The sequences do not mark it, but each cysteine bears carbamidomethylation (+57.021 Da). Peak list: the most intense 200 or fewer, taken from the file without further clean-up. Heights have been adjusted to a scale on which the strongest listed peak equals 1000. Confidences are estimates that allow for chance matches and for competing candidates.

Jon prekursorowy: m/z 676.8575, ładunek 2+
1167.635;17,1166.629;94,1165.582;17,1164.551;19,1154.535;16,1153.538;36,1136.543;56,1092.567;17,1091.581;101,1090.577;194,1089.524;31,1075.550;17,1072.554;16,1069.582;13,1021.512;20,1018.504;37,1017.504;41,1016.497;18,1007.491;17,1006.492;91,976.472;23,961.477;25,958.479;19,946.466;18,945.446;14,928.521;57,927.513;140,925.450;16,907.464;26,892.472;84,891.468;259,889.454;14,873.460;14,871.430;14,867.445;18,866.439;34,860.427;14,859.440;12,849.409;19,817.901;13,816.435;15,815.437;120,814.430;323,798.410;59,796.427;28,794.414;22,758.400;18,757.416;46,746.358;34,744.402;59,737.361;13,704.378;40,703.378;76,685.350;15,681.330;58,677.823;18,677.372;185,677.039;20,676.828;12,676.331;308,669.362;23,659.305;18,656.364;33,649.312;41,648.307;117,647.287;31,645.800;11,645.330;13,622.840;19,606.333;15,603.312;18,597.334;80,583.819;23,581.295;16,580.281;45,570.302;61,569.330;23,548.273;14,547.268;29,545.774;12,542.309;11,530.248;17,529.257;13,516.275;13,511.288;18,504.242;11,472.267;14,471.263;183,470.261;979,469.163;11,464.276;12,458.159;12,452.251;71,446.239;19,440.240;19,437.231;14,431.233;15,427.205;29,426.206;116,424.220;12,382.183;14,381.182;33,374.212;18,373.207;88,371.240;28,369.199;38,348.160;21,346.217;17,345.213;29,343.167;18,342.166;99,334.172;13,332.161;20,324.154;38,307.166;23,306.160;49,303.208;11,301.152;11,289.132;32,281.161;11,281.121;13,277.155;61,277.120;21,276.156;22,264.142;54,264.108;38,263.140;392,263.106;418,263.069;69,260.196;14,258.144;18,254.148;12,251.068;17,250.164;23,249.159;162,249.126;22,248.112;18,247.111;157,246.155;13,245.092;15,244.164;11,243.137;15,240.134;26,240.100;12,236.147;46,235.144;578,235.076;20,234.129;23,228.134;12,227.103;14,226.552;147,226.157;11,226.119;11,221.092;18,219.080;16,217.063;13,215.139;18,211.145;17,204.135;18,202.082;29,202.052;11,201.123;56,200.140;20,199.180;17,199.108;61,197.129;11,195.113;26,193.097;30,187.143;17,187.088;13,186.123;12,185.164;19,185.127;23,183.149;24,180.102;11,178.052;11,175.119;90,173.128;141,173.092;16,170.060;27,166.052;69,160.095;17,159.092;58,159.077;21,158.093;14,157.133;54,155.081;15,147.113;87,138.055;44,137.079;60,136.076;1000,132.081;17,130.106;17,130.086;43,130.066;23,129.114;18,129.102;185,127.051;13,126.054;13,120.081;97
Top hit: YVYLGTSVPPEK, 0.99
Molecular formula: C64H97N13O19; Calculated mass: 1351.7024 Da; Mass error: -1.4 ppm; Intensity explained: 49%; Species: Fervidobacterium pennivorans; Residues whose order the peaks leave open: Y1-V2
Explained peaks: y1 +K at 147.113; y2 +E at 276.156; y3 +P at 373.207; y4 +P at 470.261; y5 +V at 569.330; y6 +S at 656.364; y7 +T at 757.416; y8 +G at 814.430; y9 +L at 927.513; y10 +Y at 1090.577; b2 +YV at 263.140; b3 +Y at 426.206; y1-H2O at 129.102; y1-NH3 at 130.086; y2-H2O at 258.144; y4-H2O at 452.251; y8-H2O at 796.427; a2 at 235.144; internal-GT at 159.077; internal-PP at 195.113; internal-VP at 197.129; internal-PE-CO at 199.108; internal-PE at 227.103; internal-YL-CO at 249.159; internal-YL at 277.155; internal-PPE at 324.154; Y immonium at 136.076; Y immonium M+1 at 137.079; a2 M+1 at 236.147; internal-YL-CO M+1 at 250.164; b2 M+1 at 264.142; y3 M+1 at 374.212; y4 M+1 at 471.263; y4 M+2 at 472.267; y8 M+1 at 815.437; y8 M+2 at 816.435; y9 M+1 at 928.521; y10 M+1 at 1091.581

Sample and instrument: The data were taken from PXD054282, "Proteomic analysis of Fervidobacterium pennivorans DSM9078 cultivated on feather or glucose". Sample source (organism): Fervidobacterium pennivorans DSM 9078. The sample: strain: DSM 9078; genome: CP003260. The enzyme used for digestion was trypsin. The spectra were recorded on Orbitrap Exploris 480.